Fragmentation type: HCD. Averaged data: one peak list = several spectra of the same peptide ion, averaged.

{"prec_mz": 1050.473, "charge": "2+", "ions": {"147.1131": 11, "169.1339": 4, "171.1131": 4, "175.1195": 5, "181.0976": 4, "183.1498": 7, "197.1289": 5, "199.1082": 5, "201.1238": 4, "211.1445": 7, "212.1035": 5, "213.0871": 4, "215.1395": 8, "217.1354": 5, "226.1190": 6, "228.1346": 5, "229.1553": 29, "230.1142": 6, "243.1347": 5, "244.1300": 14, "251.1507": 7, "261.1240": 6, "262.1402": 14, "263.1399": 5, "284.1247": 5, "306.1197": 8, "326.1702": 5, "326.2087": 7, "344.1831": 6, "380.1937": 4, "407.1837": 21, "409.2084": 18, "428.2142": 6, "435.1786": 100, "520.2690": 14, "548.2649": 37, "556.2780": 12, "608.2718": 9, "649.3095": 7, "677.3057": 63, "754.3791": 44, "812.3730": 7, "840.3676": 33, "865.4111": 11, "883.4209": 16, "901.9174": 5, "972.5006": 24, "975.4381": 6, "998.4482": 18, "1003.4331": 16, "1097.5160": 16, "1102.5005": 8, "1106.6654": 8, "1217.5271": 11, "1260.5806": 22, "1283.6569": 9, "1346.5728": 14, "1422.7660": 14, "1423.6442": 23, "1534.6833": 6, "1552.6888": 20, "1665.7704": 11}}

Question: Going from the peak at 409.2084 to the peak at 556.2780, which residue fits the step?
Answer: A gap of 147.0696 fits phenylalanine (F), residue mass 147.0684.

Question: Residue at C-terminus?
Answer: The residue is lysine (K).

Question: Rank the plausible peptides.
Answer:
1) Q[-17.0265]WHLEYYVDEPTFFDK | very high

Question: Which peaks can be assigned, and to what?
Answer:
147.11  y1
171.11  int(PT-CO)
181.10  int(PT-H2O)
199.11  int(PT)
215.14  int(LE-CO)
243.13  int(LE)
244.13  y2-H2O
251.15  int(HL)
262.14  y2
263.14  int(YV)
380.19  int(HLE)
407.18  a3
409.21  y3
435.18  b3
520.27  a4
548.26  b4
556.28  y4
608.27  int(PTFFD)
649.31  a5
677.31  b5
754.38  y6
812.37  a6
840.37  b6
865.41  y7-H2O
883.42  y7
901.92  y14 2+
975.44  a7
998.45  y8
1003.43  b7
1097.52  y9
1102.50  b8
1217.53  b9
1260.58  y10
1346.57  b10
1423.64  y11
1534.68  y12-H2O
1552.69  y12
1665.77  y13

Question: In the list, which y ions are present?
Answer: y1, y2, y3, y4, y6, y7, y8, y9, y10, y11, y12, y13 and y14.

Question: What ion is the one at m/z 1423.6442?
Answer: The peak at m/z 1423.6442 is y11: the last 11 residues (YYVDEPTFFDK), charge 1+.

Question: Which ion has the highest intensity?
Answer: m/z 435.1786 is labelled b3, which refers to the first 3 residues (QWH), charge 1+.

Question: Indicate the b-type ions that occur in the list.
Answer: b3, b4, b5, b6, b7, b8, b9 and b10.